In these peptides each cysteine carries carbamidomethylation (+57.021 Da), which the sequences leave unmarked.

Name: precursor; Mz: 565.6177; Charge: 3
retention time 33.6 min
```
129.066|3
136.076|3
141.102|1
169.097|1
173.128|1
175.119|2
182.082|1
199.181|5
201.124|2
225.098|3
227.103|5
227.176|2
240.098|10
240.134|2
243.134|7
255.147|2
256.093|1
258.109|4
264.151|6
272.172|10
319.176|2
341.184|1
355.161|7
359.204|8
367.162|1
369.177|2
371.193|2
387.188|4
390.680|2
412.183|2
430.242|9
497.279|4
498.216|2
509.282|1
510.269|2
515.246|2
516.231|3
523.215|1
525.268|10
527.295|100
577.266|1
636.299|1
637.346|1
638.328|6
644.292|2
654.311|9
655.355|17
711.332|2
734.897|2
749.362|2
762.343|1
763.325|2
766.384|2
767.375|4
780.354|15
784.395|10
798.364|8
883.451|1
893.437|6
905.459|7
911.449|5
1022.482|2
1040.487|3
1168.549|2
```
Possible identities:
  PEQGLEGSLEQPASPR | 0.99
Modifications: none; Formula: C71H115N21O27; Calculated monoisotopic mass: 1693.8271 Da; Protein: Protein FAM161B (FAM161B, Q96MY7); Location: 614-629; Precursor neutral mass: 1693.831 Da
Peak assignments: int PA-CO 141.102, int PA 169.097, int SL-CO 173.128, y1 175.119, int SL 201.124, b2 227.103, int EQ-H2O 240.098, int LE 243.134, y2-NH3 255.147, int EQ 258.109, y5²⁺ 264.151, y2 272.172, y6-H2O²⁺ 319.176, b3 355.161, y3 359.204, int LEQ 371.193, int LEGS 387.188, b4 412.183, y4 430.242, y5-H2O 509.282, y5-NH3 510.269, b5 525.268, y5 527.295, b6-H2O 636.299, y6-H2O 637.346, y6-NH3 638.328, b6 654.311, y6 655.355, b7 711.332, y7-H2O 766.384, y7-NH3 767.375, b8-H2O 780.354, y7 784.395, b8 798.364, a9 883.451, b9-H2O 893.437, b9 911.449, b10-H2O 1022.482, b10 1040.487, b11 1168.549

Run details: Sampled organism(s): Homo sapiens. Fragmentation type: HCD.